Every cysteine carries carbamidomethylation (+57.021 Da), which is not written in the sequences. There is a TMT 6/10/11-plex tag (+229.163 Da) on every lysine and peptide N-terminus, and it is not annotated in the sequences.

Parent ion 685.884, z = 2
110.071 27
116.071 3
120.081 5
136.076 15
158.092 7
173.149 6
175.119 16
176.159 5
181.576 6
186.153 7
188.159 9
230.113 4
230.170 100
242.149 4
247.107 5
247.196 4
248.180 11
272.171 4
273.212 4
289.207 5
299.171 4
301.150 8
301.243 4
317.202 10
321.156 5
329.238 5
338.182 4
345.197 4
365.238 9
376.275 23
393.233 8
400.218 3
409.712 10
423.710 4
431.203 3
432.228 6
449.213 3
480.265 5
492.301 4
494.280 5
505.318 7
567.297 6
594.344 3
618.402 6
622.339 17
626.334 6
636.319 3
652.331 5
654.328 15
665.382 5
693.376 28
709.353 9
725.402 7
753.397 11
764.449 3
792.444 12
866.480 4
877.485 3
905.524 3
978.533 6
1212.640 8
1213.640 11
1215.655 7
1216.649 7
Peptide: YTQAVIQYR [99%]
Backbone bonds with an ion: 8 of 8; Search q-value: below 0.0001; From protein: Peptidyl-prolyl cis-trans isomerase FKBP5 (Fkbp5, Q64378); Location: 284-292; Species: Mus musculus; Precursor neutral mass: 1369.753 Da; Stretches of unproven order: none
Labelled peaks: y1 (175.119) | y2 (338.182) | y7 (877.485) | y8 (978.533) | b1 (393.233) | b2 (494.280) | b3 (622.339) | b4 (693.376) | b5 (792.444) | b6 (905.524) | y1-NH3 (158.092) | y2-NH3 (321.156) | y3-NH3 (449.213) | a1 (365.238) | a3 (594.344) | a4 (665.382) | a5 (764.449) | internal QAV (299.171) | internal TQA (301.150) | internal TQAV (400.218) | imm. Y (136.076) | cleaved tag (230.170)

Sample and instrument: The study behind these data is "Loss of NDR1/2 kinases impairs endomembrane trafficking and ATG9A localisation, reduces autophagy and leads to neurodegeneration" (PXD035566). Derived from Mus musculus. Sample details: strain: C57BL/6J background; material: hippocampus; time: postnatal day 20; extract: total proteome (phospho-enrichment flow-through), high-pH reversed-phase fraction; tmt mix: 5 control and 5 Ndr1/2 double knockout hippocampi; fraction: high-pH fraction 4. Peptides were produced with trypsin as the protease. Tandem mass spectra were obtained on Orbitrap Eclipse by means of HCD fragmentation.